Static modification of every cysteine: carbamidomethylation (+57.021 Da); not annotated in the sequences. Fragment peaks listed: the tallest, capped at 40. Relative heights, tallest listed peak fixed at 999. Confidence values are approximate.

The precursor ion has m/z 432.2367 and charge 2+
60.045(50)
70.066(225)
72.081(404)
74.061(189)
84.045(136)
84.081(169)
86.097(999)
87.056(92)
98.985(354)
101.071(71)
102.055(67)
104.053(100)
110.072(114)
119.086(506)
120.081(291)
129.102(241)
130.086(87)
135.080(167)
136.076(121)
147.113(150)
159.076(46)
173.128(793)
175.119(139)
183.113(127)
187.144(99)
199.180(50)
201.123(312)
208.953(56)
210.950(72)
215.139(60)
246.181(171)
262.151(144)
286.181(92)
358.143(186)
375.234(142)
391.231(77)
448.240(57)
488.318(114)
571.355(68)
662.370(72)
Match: EVM(ox)LLSR - confident
Elemental formula: C36H66N10O12S
Precursor mass error: +0.7 ppm
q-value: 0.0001
Peaks accounted for:
- y1 +R, 175.119
- y2 +S, 262.151
- y3 +L, 375.234
- y4 +L, 488.318
- y5-CH4SO, 571.355
- b3-H2O, 358.143
- a1, 102.055
- a2, 201.123
- Imm-S, 60.045
- Imm-V, 72.081
- Imm-E-H2O, 84.045
- Imm-L/I, 86.097
- Imm-M, 104.053

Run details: Sampled organism(s): Aliivibrio salmonicida LFI1238. The study tests whether the fish pathogen Aliivibrio salmonicida LFI1238 can degrade and use chitin despite gene decay in its chitinolytic pathway. Proteomics was done on cultures grown on beta-chitin as the sole carbon source, split into supernatant, cell pellet and substrate-bound fractions, to detect the chitinase and lytic polysaccharide monooxygenases. Conditions of this sample: strain: LFI1238; medium: minimal medium with 1% beta-chitin as sole carbon source; time: mid-exponential phase. The digest was prepared with trypsin. MS instrument: Q Exactive | fragmentation: HCD.